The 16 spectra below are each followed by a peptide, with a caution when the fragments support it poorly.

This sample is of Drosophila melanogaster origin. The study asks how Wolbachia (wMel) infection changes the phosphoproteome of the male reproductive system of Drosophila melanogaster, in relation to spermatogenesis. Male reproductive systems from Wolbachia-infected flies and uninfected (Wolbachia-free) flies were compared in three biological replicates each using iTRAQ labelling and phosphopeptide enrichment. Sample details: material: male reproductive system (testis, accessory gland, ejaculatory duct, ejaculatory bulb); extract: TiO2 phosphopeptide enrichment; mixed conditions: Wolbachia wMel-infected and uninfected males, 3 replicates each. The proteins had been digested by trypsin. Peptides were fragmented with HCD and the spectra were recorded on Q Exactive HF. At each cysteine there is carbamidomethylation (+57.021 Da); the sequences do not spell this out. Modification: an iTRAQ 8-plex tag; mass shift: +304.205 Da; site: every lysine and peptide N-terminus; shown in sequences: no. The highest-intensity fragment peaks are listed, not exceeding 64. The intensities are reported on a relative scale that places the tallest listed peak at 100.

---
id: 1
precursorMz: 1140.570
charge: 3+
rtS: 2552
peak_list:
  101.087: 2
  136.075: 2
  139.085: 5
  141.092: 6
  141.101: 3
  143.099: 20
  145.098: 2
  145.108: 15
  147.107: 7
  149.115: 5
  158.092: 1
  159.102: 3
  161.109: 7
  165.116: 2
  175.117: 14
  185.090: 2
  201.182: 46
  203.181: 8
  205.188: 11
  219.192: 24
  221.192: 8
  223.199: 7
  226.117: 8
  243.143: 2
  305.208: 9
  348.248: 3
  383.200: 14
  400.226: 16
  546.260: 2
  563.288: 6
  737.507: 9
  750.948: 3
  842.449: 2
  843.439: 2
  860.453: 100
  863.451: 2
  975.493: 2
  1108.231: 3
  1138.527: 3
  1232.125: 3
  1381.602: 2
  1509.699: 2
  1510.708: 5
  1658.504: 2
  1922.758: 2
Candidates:
* KKESNS[Phospho]EDELEYDPSLYPQR (50%)
* KKES[Phospho]NSEDELEYDPSLYPQR (40%)
Observed mass: 3418.688 Da
Identified fragments for the first candidate: 860.45 = y7+, 400.23 = y3+, 383.20 = y3-NH3+, 175.12 = y1+, 737.51 = b1+, 305.21 = intact tag, 226.12 = internal PQ, 563.29 = y4+, 842.45 = y7-H2O+, 136.08 = imm(Y), 1509.70 = y12+, 546.26 = y4-NH3+, 185.09 = internal PS, 158.09 = y1-NH3+

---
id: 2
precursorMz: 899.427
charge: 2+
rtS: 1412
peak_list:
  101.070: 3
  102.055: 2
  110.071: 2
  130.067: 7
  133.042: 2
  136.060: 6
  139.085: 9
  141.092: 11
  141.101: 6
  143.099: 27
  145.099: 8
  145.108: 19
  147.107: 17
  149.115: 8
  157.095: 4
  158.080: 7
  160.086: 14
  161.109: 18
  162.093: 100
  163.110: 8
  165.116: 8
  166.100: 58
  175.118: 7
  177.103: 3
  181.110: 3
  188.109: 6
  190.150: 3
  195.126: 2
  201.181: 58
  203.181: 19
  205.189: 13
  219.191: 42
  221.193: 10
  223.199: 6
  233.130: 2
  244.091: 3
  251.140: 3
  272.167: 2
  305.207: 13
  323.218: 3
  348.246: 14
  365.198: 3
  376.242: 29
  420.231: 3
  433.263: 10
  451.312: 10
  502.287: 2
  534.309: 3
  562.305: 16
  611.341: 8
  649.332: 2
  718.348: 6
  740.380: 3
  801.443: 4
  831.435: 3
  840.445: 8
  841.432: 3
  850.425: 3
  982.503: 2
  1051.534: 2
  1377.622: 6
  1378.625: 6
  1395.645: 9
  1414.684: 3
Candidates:
* AGESS[Phospho]LEECK (85%)
Calculated mass: 1796.8477 Da
Observed mass: 1796.839 Da
Identified fragments: 376.24 = b1+, 562.31 = b3+, 348.25 = a1+, 305.21 = intact tag, 451.31 = y1+, 433.26 = b2+, 611.34 = y2+, 718.35 = b5-H3PO4+, 534.31 = a3+, 740.38 = y3+, 850.43 = p-H3PO4++, 831.44 = b6-H3PO4+, 649.33 = b4+, 982.50 = y5+, 102.06 = imm(E), 133.04 = imm(C(cam)), 1051.53 = y6-H3PO4+

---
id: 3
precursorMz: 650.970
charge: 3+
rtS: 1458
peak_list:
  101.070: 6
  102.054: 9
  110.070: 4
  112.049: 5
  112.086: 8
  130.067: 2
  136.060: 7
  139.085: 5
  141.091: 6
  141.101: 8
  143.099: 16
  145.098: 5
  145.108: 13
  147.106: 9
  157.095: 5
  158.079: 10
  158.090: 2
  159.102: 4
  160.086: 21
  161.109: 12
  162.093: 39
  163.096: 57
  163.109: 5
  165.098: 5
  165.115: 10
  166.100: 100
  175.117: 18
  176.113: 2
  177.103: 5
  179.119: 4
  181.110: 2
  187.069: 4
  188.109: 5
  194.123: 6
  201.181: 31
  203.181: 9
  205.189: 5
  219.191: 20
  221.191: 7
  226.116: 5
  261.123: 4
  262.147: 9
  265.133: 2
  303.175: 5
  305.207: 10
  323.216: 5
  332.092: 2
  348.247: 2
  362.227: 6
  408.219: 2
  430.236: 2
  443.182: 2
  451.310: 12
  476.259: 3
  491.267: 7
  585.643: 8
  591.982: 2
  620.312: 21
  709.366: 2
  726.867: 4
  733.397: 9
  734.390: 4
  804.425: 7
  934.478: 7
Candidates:
* GEELAPQAS[Phospho]RVS[Phospho]SR (75%)
* GEELAPQAS[Phospho]RVSS[Phospho]R (10%)
Observed mass: 1949.888 Da
Identified fragments for the first candidate: 620.31 = b3+, 175.12 = y1+, 305.21 = intact tag, 102.05 = imm(E), 262.15 = y2+, 733.40 = b4+, 112.09 = imm(R-NH3), 804.43 = b5+, 491.27 = b2+, 101.07 = imm(Q), 362.23 = b1+, 430.24 = y4-H3PO4+, 158.09 = y1-NH3+

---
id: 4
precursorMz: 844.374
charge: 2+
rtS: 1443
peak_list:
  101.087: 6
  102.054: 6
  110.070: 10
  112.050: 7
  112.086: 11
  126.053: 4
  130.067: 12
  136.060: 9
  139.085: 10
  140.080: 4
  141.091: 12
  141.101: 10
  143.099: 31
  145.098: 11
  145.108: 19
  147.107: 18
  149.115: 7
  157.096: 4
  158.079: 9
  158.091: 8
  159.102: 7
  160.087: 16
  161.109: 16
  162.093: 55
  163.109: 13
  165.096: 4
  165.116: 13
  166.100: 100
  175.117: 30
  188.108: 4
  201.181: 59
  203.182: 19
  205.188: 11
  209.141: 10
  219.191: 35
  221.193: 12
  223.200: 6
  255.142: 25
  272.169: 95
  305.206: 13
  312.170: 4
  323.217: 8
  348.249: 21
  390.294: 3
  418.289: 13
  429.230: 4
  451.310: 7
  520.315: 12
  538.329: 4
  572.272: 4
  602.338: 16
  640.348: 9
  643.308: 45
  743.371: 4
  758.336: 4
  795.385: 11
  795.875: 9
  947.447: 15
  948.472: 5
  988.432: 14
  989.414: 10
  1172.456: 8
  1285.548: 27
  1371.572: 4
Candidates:
* IS[Phospho]DTEDAGNEPR (98%)
Calculated mass: 1686.7405 Da
Observed mass: 1686.733 Da
Identified fragments: 272.17 = y2+, 643.31 = y6+, 175.12 = y1+, 255.14 = y2-NH3+, 602.34 = b3-H3PO4+, 947.45 = b6-H3PO4+, 418.29 = b1+, 795.39 = p-H3PO4++, 112.09 = imm(R-NH3), 158.09 = y1-NH3+, 102.05 = imm(E), 758.34 = y7+, 572.27 = y5+, 390.29 = a1+

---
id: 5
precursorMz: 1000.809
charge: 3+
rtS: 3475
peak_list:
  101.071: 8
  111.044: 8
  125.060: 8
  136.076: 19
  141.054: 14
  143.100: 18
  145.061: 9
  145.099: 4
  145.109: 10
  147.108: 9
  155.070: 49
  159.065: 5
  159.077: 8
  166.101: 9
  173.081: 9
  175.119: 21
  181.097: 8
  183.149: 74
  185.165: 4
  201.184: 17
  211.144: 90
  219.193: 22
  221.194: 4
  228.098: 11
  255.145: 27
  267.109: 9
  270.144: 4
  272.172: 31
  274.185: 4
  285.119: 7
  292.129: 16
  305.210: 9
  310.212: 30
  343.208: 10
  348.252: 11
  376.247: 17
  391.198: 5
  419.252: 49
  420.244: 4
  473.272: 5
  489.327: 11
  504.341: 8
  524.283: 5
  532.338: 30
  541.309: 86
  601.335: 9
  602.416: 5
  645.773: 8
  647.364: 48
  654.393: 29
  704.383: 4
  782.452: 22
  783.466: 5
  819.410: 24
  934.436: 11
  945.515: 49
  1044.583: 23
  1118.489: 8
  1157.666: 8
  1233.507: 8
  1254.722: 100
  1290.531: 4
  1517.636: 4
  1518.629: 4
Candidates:
* NLDGDDS[Phospho]DDGSGTLPLVYQLPTAPR (98%)
Calculated mass: 2999.4068 Da
Observed mass: 2999.405 Da
Identified fragments: 1254.72 = y11+, 211.14 = internal LP, 541.31 = y5+, 183.15 = internal LP-CO, 945.52 = y8+, 419.25 = b1+, 647.36 = b3+, 272.17 = y2+, 310.21 = internal PLV, 532.34 = b2+, 654.39 = y6+, 255.15 = y2-NH3+, 819.41 = b5+, 1044.58 = y9+, 782.45 = y7+, 175.12 = y1+, 136.08 = imm(Y), 292.13 = internal YQ, 934.44 = b6+, 343.21 = y3+, 305.21 = intact tag, 145.06 = internal GS, 601.34 = internal PLVYQ, 504.34 = a2+, 101.07 = imm(Q), 1157.67 = y10+, 159.08 = internal GT, 1233.51 = b9-H3PO4+, 1118.49 = b8-H3PO4+, 524.28 = y5-NH3+, 391.20 = internal VYQ, 473.27 = internal PLVY, 270.14 = internal PTA, 1290.53 = b10-H3PO4+, 704.38 = b4+

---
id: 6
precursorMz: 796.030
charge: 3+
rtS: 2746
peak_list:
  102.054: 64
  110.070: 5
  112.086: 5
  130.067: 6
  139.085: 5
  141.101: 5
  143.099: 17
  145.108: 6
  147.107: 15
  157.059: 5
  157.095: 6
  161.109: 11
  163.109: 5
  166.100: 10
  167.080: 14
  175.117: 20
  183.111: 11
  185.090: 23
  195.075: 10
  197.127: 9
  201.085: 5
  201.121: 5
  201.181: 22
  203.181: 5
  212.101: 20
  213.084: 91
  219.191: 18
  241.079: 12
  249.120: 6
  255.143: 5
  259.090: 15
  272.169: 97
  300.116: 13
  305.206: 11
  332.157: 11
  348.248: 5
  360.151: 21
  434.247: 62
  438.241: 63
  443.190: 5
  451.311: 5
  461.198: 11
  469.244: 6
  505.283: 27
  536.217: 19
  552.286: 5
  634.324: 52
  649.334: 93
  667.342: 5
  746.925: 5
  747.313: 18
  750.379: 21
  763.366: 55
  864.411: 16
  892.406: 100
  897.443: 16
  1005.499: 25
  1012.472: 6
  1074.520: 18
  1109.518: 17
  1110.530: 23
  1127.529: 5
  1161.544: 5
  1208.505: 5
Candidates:
* EAEEEISSPDFTPNPS[Phospho]PR (99%)
Calculated mass: 2385.0680 Da
Observed mass: 2385.068 Da
Identified fragments: 892.41 = b5+, 272.17 = y2+, 649.33 = y6-H3PO4+, 213.08 = internal PD, 102.05 = imm(E), 438.24 = y4-H3PO4+, 434.25 = b1+, 763.37 = b4+, 634.32 = b3+, 505.28 = b2+, 1005.50 = b6+, 185.09 = internal SP, 750.38 = y7-H3PO4+, 360.15 = internal PDF, 212.10 = internal PN, 175.12 = y1+, 536.22 = y4+, 1074.52 = b7-H2O+, 747.31 = y6+, 1109.52 = y10-H3PO4+, 897.44 = y8-H3PO4+, 864.41 = a5+, 259.09 = internal EE, 167.08 = internal SP-H2O, 300.12 = internal SPD, 241.08 = internal EE-H2O, 461.20 = internal PDFT, 305.21 = intact tag, 183.11 = internal IS-H2O, 1012.47 = y9-H3PO4+, 249.12 = internal FT, 157.10 = internal SP-CO, 112.09 = imm(R-NH3), 201.09 = internal AE, 255.14 = y2-NH3+, 1161.54 = b8-H2O+, 201.12 = internal IS, 552.29 = y5-H3PO4+

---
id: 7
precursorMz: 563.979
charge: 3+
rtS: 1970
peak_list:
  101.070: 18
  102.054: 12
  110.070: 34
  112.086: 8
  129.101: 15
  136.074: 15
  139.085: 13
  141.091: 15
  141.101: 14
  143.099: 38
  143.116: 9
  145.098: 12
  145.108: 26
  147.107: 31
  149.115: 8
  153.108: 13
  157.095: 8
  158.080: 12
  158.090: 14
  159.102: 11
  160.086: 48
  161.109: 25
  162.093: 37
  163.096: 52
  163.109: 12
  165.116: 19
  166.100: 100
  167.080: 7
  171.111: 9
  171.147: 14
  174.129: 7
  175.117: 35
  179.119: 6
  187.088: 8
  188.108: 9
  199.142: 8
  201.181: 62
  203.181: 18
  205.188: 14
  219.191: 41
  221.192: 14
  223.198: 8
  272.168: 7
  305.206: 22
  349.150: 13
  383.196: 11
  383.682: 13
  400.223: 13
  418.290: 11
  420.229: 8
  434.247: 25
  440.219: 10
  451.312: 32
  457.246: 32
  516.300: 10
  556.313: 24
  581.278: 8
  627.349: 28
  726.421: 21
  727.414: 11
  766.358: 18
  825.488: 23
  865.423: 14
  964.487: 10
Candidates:
* EM[Oxidation]QGVVVAVGPGAR (99%)
Calculated mass: 1688.9186 Da
Observed mass: 1688.915 Da
Identified fragments: 175.12 = y1+, 457.25 = y5+, 627.35 = y7+, 434.25 = b1+, 556.31 = y6+, 825.49 = y9+, 305.21 = intact tag, 726.42 = y8+, 101.07 = imm(Q), 766.36 = b4+, 865.42 = b5+, 158.09 = y1-NH3+, 400.22 = y4+, 102.05 = imm(E), 383.20 = y4-NH3+, 964.49 = b6+, 440.22 = y5-NH3+, 112.09 = imm(R-NH3), 581.28 = b2+

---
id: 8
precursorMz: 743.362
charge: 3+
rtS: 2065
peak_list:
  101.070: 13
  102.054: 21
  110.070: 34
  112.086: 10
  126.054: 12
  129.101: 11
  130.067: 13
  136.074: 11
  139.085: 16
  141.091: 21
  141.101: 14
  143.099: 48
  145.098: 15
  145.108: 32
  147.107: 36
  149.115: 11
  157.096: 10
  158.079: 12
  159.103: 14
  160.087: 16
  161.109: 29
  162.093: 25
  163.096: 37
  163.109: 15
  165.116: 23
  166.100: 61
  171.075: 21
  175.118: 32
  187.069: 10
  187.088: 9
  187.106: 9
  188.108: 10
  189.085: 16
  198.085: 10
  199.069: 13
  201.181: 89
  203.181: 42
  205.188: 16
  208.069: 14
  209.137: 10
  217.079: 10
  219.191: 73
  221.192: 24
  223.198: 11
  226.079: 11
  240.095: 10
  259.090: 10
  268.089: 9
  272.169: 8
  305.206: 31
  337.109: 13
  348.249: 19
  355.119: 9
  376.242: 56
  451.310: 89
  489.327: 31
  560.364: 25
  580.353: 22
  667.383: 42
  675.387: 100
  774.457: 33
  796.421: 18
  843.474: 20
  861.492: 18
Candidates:
* ALADVSTS[Phospho]SSEESEK (40%)
* ALADVSTSS[Phospho]SEESEK (20%)
* ALADVSTSSS[Phospho]EESEK (15%)
* ALADVST[Phospho]SSSEESEK (15%)
Observed mass: 2227.064 Da
Identified fragments for the first candidate: 675.39 = b4+, 451.31 = y1+, 376.24 = b1+, 667.38 = y3+, 774.46 = b5+, 489.33 = b2+, 305.21 = intact tag, 560.36 = b3+, 580.35 = y2+, 102.05 = imm(E), 843.47 = b6-H2O+, 348.25 = a1+, 861.49 = b6+, 796.42 = y4+

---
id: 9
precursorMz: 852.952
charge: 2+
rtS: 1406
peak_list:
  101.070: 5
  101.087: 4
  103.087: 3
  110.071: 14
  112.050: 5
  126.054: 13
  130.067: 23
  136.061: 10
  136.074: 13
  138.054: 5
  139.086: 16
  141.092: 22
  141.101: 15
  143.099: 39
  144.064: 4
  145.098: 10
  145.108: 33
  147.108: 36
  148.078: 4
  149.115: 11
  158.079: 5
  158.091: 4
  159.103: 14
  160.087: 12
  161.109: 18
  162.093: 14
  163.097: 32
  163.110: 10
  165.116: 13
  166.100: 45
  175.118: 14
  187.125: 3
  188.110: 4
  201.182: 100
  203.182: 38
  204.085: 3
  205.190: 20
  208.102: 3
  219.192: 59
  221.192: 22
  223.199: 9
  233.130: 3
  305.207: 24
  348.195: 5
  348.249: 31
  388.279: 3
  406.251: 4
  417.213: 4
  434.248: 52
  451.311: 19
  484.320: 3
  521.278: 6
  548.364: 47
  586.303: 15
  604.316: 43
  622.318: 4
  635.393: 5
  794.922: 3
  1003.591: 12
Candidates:
* EST[Phospho]PLSASPK (95%)
Calculated mass: 1703.8956 Da
Observed mass: 1703.889 Da
Identified fragments: 434.25 = b1+, 548.36 = y2+, 604.32 = b3-H3PO4+, 305.21 = intact tag, 451.31 = y1+, 1003.59 = y7+, 521.28 = b2+, 635.39 = y3+, 406.25 = a1+

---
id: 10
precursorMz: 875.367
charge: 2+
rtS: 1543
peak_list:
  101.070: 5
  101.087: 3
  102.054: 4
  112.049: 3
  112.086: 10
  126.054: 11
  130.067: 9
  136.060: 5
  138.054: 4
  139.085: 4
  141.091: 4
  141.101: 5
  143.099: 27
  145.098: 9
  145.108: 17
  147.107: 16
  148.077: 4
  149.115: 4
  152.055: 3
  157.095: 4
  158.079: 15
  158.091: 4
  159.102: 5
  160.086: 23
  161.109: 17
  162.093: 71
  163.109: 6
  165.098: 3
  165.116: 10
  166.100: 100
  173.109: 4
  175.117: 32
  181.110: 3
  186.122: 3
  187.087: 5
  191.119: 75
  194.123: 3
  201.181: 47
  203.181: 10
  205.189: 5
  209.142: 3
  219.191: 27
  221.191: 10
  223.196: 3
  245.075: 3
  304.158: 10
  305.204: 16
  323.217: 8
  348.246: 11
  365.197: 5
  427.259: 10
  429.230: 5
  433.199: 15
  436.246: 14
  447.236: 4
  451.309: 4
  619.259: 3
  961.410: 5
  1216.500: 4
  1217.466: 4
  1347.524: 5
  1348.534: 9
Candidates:
* MAS[Phospho]DENVADEER (90%)
Calculated mass: 1748.7231 Da
Observed mass: 1748.719 Da
Identified fragments: 175.12 = y1+, 433.20 = y3+, 436.25 = b1+, 304.16 = y2+, 112.09 = imm(R-NH3), 961.41 = y8+, 102.05 = imm(E), 158.09 = y1-NH3+, 1216.50 = y11-H3PO4+, 619.26 = y5+

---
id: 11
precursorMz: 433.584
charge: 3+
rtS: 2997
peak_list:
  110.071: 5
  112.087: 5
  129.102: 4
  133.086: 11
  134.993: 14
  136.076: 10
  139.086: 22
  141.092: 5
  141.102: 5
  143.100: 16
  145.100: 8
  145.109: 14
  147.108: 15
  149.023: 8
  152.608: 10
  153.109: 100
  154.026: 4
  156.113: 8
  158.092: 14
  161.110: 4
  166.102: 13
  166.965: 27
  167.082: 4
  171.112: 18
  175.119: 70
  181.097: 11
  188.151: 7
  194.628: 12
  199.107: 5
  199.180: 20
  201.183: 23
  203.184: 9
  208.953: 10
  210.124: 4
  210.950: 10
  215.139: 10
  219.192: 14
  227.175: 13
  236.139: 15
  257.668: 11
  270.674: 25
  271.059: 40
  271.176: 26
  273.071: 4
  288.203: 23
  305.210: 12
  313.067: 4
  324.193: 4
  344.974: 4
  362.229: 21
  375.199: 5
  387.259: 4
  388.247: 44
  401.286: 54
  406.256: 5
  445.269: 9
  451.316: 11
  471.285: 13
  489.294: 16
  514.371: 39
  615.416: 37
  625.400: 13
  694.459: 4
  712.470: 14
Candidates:
* TT[Phospho]PTLLLR (70%)
* T[Phospho]TPTLLLR (25%)
Observed mass: 1297.730 Da
Identified fragments for the first candidate: 175.12 = y1+, 401.29 = y3+, 514.37 = y4+, 615.42 = y5+, 271.18 = y2-NH3+, 288.20 = y2+, 489.29 = b2-H3PO4+, 712.47 = y6+, 158.09 = y1-NH3+, 305.21 = intact tag, 112.09 = imm(R-NH3), 406.26 = b1+, 694.46 = y6-H2O+

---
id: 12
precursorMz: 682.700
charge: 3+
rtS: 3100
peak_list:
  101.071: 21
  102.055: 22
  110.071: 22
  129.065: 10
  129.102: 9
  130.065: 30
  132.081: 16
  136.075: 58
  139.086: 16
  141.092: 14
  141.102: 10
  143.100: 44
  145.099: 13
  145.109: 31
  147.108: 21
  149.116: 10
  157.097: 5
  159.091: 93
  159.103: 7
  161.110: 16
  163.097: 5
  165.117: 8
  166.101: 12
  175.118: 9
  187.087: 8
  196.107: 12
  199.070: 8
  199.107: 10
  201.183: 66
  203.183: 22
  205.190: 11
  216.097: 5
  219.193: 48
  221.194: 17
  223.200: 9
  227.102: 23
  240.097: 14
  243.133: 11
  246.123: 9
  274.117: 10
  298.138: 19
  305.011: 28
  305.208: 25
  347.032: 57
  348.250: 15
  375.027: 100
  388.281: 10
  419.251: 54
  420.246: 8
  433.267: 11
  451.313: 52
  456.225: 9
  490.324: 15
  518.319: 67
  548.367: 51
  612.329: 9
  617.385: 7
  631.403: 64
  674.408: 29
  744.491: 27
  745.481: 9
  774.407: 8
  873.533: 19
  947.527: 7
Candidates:
* NVIIEQSWGS[Phospho]PK (98%)
Calculated mass: 2045.0808 Da
Observed mass: 2045.078 Da
Identified fragments: 159.09 = imm(W), 518.32 = b2+, 631.40 = b3+, 419.25 = b1+, 451.31 = y1+, 548.37 = y2+, 674.41 = y4-H3PO4+, 744.49 = b4+, 305.21 = intact tag, 102.06 = imm(E), 101.07 = imm(Q), 873.53 = b5+, 490.32 = a2+, 617.39 = y3-H3PO4+, 947.53 = y6-H3PO4+

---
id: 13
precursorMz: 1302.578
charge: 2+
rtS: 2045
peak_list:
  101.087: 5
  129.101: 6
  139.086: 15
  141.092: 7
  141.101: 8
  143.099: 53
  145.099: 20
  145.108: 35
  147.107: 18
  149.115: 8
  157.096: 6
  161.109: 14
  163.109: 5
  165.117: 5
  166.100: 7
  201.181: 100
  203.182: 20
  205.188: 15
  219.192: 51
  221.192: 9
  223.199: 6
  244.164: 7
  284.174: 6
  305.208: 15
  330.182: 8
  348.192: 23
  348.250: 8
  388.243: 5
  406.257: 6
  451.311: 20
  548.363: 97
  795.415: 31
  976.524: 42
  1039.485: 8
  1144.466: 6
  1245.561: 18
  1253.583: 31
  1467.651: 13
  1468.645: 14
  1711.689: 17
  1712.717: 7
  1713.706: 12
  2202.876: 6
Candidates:
* TGLREDCFS[Phospho]DEDSCPK (90%)
Calculated mass: 2603.1494 Da
Observed mass: 2603.141 Da
Identified fragments: 548.36 = y2+, 976.52 = b6+, 1253.58 = p-H3PO4++, 795.42 = y4+, 451.31 = y1+, 305.21 = intact tag, 1468.65 = b10-H3PO4+ isotope, 1467.65 = b10-H3PO4+, 1039.49 = y6+, 406.26 = b1+

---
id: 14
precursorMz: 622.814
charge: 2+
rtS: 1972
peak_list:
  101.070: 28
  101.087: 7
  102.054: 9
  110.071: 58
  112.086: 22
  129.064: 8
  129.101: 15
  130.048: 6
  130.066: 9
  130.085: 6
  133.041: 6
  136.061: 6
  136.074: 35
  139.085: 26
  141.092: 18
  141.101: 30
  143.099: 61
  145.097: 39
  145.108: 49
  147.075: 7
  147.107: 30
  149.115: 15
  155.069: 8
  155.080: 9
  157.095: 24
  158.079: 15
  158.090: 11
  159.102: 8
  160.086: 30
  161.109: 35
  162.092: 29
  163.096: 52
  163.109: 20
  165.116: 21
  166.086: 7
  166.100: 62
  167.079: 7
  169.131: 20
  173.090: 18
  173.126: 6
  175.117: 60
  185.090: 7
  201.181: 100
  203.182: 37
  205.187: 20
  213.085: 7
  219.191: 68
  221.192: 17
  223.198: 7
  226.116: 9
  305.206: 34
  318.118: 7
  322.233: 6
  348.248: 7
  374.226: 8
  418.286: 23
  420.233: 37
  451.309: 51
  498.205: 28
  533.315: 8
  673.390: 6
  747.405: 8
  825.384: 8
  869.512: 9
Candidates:
* DLVDYCR (90%)
Calculated mass: 1243.6174 Da
Observed mass: 1243.613 Da
Identified fragments: 175.12 = y1+, 420.23 = b1+, 136.07 = imm(Y), 305.21 = intact tag, 498.21 = y3+, 112.09 = imm(R-NH3), 158.09 = y1-NH3+, 825.38 = y6+, 747.41 = b4+, 533.32 = b2+, 318.12 = y2-NH3+, 133.04 = imm(C(cam))

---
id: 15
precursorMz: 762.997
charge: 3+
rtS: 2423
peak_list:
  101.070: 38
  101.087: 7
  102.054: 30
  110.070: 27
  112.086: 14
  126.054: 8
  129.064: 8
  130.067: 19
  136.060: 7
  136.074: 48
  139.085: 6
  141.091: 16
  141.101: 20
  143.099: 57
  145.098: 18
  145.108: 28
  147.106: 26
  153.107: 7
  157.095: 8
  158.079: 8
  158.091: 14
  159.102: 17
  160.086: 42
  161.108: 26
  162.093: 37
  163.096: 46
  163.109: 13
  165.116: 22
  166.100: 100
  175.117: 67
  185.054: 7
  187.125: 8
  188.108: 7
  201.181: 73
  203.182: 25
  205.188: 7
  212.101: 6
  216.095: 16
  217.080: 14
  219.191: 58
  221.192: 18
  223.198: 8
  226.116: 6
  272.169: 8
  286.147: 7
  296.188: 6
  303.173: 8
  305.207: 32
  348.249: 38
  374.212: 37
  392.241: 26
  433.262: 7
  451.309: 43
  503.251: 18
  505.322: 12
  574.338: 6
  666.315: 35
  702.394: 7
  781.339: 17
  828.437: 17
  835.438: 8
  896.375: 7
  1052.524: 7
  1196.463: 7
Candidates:
* SLS[Phospho]QGSFGDENDYEAQR (75%)
* SLSQGS[Phospho]FGDENDYEAQR (25%)
Observed mass: 2285.969 Da
Identified fragments for the first candidate: 175.12 = y1+, 136.07 = imm(Y), 101.07 = imm(Q), 374.21 = y3+, 666.32 = y5+, 305.21 = intact tag, 102.05 = imm(E), 392.24 = b1+, 503.25 = y4+, 781.34 = y6+, 112.09 = imm(R-NH3), 158.09 = y1-NH3+, 505.32 = b2+, 303.17 = y2+, 702.39 = b4-H3PO4+, 1196.46 = y10+, 286.15 = y2-NH3+, 574.34 = b3-H3PO4+

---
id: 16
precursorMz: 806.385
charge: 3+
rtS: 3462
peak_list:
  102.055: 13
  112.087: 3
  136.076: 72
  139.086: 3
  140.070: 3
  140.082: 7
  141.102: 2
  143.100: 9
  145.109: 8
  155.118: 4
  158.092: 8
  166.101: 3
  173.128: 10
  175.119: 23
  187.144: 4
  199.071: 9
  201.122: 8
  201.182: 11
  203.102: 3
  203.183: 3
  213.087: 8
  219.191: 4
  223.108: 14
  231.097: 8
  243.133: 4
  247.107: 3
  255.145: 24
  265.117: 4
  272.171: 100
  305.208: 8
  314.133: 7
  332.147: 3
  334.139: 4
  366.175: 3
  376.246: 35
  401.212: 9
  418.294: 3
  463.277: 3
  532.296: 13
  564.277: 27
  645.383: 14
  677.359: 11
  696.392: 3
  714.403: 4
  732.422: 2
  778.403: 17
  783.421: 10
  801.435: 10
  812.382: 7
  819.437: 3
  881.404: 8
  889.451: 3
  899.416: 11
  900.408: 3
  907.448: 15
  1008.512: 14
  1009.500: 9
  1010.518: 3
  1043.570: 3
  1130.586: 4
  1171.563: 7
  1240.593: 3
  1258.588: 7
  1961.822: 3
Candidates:
* ASS[Phospho]LSSIESYTETIYEPR (95%)
Calculated mass: 2416.1354 Da
Observed mass: 2416.133 Da
Identified fragments: 272.17 = y2+, 136.08 = imm(Y), 376.25 = b1+, 564.28 = y4+, 255.15 = y2-NH3+, 175.12 = y1+, 778.40 = y6+, 907.45 = y7+, 645.38 = b4-H3PO4+, 1008.51 = y8+, 102.06 = imm(E), 532.30 = b3-H3PO4+, 899.42 = b6-H2O+, 677.36 = y5+, 173.13 = internal LS-CO, 401.21 = y3+, 213.09 = internal TE-H2O, 231.10 = internal TE, 158.09 = y1-NH3+, 201.12 = internal LS, 1171.56 = y9+, 1258.59 = y10+, 812.38 = b5-H2O+, 265.12 = internal YT, 243.13 = internal IE, 112.09 = imm(R-NH3), 463.28 = b2+, 203.10 = internal TE-CO, 247.11 = internal YT-H2O, 1240.59 = y10-H2O+, 819.44 = b6-H3PO4+, 889.45 = y7-H2O+, 732.42 = b5-H3PO4+